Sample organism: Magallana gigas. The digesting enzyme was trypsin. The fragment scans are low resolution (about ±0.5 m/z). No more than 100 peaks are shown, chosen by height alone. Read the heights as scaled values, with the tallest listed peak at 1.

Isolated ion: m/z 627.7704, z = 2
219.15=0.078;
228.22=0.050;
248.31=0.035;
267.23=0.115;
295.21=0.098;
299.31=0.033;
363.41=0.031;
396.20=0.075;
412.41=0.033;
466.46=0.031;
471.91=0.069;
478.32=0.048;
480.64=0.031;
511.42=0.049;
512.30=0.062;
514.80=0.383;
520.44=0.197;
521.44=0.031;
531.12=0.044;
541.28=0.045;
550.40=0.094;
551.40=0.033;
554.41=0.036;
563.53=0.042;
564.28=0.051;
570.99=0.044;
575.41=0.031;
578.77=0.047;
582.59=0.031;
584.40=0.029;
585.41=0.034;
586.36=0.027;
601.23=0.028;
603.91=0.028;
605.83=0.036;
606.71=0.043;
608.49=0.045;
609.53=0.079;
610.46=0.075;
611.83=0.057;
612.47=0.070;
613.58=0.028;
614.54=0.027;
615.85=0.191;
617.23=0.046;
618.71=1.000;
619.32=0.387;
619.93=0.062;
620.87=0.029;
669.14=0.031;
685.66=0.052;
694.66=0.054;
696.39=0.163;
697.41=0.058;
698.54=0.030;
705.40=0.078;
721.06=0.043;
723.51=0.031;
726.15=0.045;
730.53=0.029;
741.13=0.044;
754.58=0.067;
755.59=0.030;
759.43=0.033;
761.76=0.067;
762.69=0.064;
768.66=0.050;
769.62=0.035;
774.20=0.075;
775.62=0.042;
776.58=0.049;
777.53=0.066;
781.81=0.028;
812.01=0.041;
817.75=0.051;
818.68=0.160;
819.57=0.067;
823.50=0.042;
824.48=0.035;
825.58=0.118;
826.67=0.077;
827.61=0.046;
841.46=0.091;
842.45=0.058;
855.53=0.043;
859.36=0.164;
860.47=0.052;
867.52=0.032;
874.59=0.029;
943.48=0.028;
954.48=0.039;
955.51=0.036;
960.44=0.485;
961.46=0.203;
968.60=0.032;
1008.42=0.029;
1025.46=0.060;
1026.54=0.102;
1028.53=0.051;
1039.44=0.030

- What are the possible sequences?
  YMTYAFDDTK
Match confidence: firm, 99%

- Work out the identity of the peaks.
  y4 = 478.32 | y6 = 696.39 | y7 = 859.36 | y8 = 960.44 | b2 = 295.21 | b3 = 396.20 | y7-H2O = 841.46 | y8-NH3 = 943.48 | b4-H2O = 541.28 | b6-H2O = 759.43 | a2 = 267.23 | prec-H2O^2 = 618.71 | y6+i = 697.41 | y7+i = 860.47 | y8+i = 961.46

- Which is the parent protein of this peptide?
  Aminopeptidase (A0A8W8J4P5), residues 909 to 918 (not unique: other genes encoding it, 1).

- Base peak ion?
  m/z 618.71: prec-H2O^2, the whole peptide after loss of water.

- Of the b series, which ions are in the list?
  b2 and b3.

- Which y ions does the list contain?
  y4, y6, y7 and y8.